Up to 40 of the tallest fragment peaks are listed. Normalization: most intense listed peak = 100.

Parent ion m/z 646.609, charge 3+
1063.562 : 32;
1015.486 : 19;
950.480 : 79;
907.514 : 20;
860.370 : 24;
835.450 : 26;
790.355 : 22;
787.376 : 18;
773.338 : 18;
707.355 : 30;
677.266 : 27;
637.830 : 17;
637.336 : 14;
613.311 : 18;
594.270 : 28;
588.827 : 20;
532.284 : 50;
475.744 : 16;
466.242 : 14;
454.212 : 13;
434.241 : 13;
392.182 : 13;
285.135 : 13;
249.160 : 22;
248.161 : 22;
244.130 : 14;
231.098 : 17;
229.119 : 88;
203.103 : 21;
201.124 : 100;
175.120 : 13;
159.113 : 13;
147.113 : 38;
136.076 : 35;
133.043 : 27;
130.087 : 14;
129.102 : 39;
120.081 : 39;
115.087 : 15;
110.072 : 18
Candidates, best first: {"HFNYDIC[Carbamidomethyl]QSC[Carbamidomethyl]FFSGR": 0.99}
Modified residues: carbamidomethylation on C7 and carbamidomethylation on C10 | Backbone bonds with an ion: 8 of 14 | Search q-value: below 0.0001 | Neutral mass: 1936.805 Da | Order not shown by the fragments: H1-F2, N3-D5, C7-Q8, F12-G14
Annotated peaks: 175.120 = y1 +R | 466.242 = y4 +FSG | 613.311 = y5 +F | 773.338 = y6 +C[Carbamidomethyl] | 860.370 = y7 +S | 285.135 = b2 +HF | 677.266 = b5 +NYD | 790.355 = b6 +I | 392.182 = internal YDI | 110.072 = imm(H) | 120.081 = imm(F) | 133.043 = imm(C(cam)) | 136.076 = imm(Y)
Further peaks fit a co-eluting peptide: DLIDKIC[Carbamidomethyl]WTK, 2+, precursor 646.35. Ions: 147.113 = y1 | 229.119 = b2 | 248.161 = y2 | 434.241 = y3 | 594.270 = y4 | 707.355 = y5 | 835.450 = y6 | 950.480 = y7 | 1063.562 = y8

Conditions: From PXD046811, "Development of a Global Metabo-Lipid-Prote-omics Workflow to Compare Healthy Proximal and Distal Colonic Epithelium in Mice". organism=Mus musculus. Recorded for this sample: genotype: wild type; health: healthy. Protein cleavage by trypsin. The fragmentation method was HCD, and the measurements were made on Q Exactive HF-X.